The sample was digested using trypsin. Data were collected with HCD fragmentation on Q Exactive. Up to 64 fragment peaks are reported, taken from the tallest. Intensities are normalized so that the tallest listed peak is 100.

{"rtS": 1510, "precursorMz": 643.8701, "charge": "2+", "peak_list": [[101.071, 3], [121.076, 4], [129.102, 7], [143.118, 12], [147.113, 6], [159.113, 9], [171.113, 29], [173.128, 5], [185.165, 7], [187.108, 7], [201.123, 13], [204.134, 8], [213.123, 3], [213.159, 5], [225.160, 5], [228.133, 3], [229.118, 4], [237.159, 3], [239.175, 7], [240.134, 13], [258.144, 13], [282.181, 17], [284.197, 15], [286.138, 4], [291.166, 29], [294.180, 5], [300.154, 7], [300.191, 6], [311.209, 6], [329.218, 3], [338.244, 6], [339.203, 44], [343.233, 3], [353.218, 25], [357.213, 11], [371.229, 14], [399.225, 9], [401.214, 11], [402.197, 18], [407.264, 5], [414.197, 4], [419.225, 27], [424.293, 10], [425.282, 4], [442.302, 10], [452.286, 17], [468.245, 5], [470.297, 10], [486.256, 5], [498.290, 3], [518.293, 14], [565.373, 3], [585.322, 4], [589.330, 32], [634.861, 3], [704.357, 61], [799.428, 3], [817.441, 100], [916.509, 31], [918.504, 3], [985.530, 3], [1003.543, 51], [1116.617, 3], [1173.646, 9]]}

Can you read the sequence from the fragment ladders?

The neutral mass of the precursor (m/z 643.8701, 2+) is 1285.726 Da.

y ladder, starting at 19.018 for water plus a proton, read from the C-terminus:
y1 147.113: +128.095 = K
y2 204.134: +57.021 = G
y3 291.166: +87.032 = S
y4 419.225: +128.059 = Q
y5 518.293: +99.068 = V
y6 589.330: +71.037 = A
y7 704.357: +115.027 = D
y8 817.441: +113.084 = L/I
y9 916.509: +99.068 = V
y10 1003.543: +87.034 = S
y11 1116.617: +113.074 = L/I
y12 1173.646: +57.029 = G
Spacing between the final y ion and MH+: 113.09 = L/I

We read the b series from the N-terminus, starting from a proton (1.007):
b2 171.113: +170.106 = a gap (could be A + V, or G + L/I, in either order)
b3 284.197: +113.084 = L/I
b4 371.229: +87.032 = S
b5 470.297: +99.068 = V

Matched to LGLSVIDAVQSGK, 1285.724 Da calc. The mass differences alone cannot distinguish L from I.

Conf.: 0.99
Assignments:
ion	m/z
immonium Q	101.071
y1-H2O	129.102
a2	143.118
y1	147.113
b2	171.113
int LS-CO	173.128
int VI-CO	185.165
y2-NH3	187.108
int LS	201.123
y2	204.134
int VI	213.159
int VQ	228.133
int ID	229.118
int GLS-H2O	240.134
int GLS	258.144
int LSV-H2O	282.181
b3	284.197
int DAV	286.138
y3	291.166
int IDA	300.154
int LSV	300.191
a4	343.233
b4-H2O	353.218
int GLSV	357.213
b4	371.229
int VIDA	399.225
y4-H2O	401.214
y4-NH3	402.197
int DAVQ	414.197
y4	419.225
a5	442.302
b5-H2O	452.286
b5	470.297
y5	518.293
b6-H2O	565.373
y6	589.330
p-H2O 2+	634.861
y7	704.357
y8-H2O	799.428
y8	817.441
y9	916.509
y10-H2O	985.530
y10	1003.543
y11	1116.617
y12	1173.646